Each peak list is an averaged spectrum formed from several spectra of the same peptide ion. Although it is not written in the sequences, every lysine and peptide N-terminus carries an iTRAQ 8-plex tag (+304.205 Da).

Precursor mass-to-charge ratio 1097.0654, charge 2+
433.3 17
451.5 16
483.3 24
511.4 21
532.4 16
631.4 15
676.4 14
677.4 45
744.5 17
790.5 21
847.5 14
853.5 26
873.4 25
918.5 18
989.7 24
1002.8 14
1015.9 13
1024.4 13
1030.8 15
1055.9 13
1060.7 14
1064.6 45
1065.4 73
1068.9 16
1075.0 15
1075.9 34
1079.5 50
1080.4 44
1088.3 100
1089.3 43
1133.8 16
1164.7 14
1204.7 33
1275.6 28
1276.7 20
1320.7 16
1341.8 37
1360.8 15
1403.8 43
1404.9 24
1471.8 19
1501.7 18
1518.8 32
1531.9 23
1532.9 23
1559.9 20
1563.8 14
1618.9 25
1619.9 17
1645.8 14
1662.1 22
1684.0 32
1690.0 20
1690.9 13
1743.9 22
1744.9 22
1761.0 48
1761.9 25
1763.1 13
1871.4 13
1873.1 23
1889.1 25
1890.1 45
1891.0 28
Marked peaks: 532.4 (y4) | 631.4 (y5) | 744.5 (y6) | 873.4 (y7) | 1002.8 (y8) | 1133.8 (y9) | 1204.7 (y10) | 1275.6 (y11) | 1403.8 (y13) | 1531.9 (y15) | 1618.9 (y16) | 1690.0 (y17) | 1761.0 (y18) | 433.3 (b1) | 790.5 (b6) | 847.5 (b7) | 918.5 (b8) | 989.7 (b9) | 1060.7 (b10) | 1320.7 (b12) | 1662.1 (b15) | 1743.9 (y18-NH3) | 1088.3 (p-H2O++) | 1276.7 (y11 isotope) | 1404.9 (y13 isotope) | 1532.9 (y15 isotope) | 1619.9 (y16 isotope) | 1690.9 (y17 isotope) | 1744.9 (y18-NH3 isotope) | 1761.9 (y18 isotope)
Ranking:
1. QAASGAGAAAMEELVQQTR [almost certain]
Modifications: only the fixed ones
Formula: C83[13C]7H153N28[15N]O32S
Monoisotopic mass: 2192.1162 Da
Intensity explained: 45%
Order not shown by the fragments: G5-A6, Q16-R19

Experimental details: Species: Arabidopsis thaliana. Fragmented by CID. Expect fragment mass errors of up to 0.5 m/z.